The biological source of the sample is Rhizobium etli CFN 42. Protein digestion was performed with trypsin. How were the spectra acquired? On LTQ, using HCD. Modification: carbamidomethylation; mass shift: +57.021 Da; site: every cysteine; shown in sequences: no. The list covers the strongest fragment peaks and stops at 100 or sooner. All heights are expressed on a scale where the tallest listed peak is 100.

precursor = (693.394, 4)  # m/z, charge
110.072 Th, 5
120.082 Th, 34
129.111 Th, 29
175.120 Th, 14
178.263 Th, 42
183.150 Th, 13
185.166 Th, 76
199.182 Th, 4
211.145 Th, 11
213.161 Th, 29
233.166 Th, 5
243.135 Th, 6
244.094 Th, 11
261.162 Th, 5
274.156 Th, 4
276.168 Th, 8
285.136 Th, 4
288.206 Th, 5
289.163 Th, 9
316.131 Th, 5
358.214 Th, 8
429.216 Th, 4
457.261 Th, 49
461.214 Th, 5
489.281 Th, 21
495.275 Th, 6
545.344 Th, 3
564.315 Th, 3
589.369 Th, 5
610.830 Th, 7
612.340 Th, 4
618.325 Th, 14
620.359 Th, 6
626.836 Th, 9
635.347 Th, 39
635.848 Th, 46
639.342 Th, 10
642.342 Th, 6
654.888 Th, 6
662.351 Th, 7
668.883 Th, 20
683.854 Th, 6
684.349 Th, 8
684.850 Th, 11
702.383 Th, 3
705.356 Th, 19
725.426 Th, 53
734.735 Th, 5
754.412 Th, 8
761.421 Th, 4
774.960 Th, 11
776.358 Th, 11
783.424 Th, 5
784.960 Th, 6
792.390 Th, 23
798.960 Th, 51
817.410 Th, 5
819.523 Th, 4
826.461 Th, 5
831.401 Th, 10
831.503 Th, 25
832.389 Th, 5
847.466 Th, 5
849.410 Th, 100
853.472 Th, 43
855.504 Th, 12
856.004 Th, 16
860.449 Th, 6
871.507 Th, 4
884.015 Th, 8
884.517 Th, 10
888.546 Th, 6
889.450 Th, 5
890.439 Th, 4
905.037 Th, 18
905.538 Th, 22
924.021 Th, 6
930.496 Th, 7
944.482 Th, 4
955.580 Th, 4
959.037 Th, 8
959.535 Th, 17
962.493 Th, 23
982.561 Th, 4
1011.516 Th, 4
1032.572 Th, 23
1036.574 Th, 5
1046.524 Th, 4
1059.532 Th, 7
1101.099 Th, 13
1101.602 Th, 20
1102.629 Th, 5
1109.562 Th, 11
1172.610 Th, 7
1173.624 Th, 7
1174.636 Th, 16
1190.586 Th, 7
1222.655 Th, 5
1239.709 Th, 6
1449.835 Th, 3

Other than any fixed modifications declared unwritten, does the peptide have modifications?
None to report.

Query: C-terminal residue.
Residue: arginine (R).

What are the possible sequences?
- VIPIFHFALRPSGILFLGSSENVTR [99%]

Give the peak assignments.
849.410 y8 | 185.166 a2 | 853.472 y23^3 | 120.082 imm F | 213.161 b2 | 831.503 b15^2 | 1032.572 y19^2 | 962.493 y9 | 792.390 y7 | 905.538 b16^2+i | 489.281 y4 | 1101.602 y20^2+i | 705.356 y6 | 905.037 b16^2 | 959.535 y18^2+i | 1174.636 y21^2 | 175.120 y1 | 618.325 y5 | 1101.099 y20^2 | 183.150 internal IP-CO | 244.094 internal EN | 211.145 internal IP | 1109.562 y10 | 774.960 b14^2 | 831.401 y8-H2O | 959.037 y18^2 | 358.214 y3-NH3 | 276.168 y2 | 642.342 internal PIFHF | 495.275 internal PIFH | 110.072 imm H | 832.389 y8-NH3 | 1222.655 y11 | 261.162 internal IF | 233.166 internal IF-CO | 783.424 y21^3 | 285.136 internal FH | 944.482 y9-H2O

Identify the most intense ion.
The ion y8 gives the peak at m/z 849.410; it corresponds to the last 8 residues (GSSENVTR), charge 1+.